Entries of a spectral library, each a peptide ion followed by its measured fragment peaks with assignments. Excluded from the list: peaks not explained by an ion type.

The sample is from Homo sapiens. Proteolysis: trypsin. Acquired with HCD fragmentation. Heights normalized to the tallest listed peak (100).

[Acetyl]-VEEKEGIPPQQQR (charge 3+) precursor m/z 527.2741
```
175.119 9.7 [y(1)]
187.071 3.4 [internal-EG]
282.145 7.4 [internal-EGI-H2O]
300.155 7.3 [internal-EGI]
328.677 19.6 [y(5) 2+]
357.667 3.0 [b(6) 2+]
377.203 100.0 [y(6) 2+]
431.238 5.2 [y(3)]
559.297 6.7 [y(4)]
656.346 51.9 [y(5)]
696.319 3.3 [b(6)-H2O]
714.328 13.5 [b(6)]
736.375 3.3 [y(6)-NH3]
753.399 52.1 [y(6)]
827.410 4.6 [b(7)]
```
Confidence: 99%

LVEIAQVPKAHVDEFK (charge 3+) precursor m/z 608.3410
```
101.072 14.0 [Q immonium]
110.072 16.1 [H immonium]
120.081 33.5 [F immonium]
129.103 54.5 [y(1)-H2O]
130.086 13.9 [y(1)-NH3]
147.113 21.6 [y(1)]
185.165 100.0 [a(2)]
197.129 10.8 [internal-VP]
200.103 37.4 [internal-AQ]
200.140 11.4 [internal-KA]
201.124 13.1 [internal-VE-CO]
213.160 41.8 [b(2)]
215.139 23.6 [internal-EI-CO]
229.118 16.7 [internal-VE]
243.134 16.0 [internal-EI]
294.181 16.5 [y(2)]
313.188 18.2 [internal-IAQ]
342.202 15.8 [b(3)]
442.230 9.8 [internal-EIAQ]
576.310 25.3 [y(10)-H2O 2+]
640.837 10.5 [y(11)-NH3 2+]
684.865 10.7 [y(12) 2+]
805.927 21.4 [y(14) 2+]
845.412 11.8 [y(7)]
1070.560 61.6 [y(9)]
1169.624 11.2 [y(10)]
```
Confidence: 99%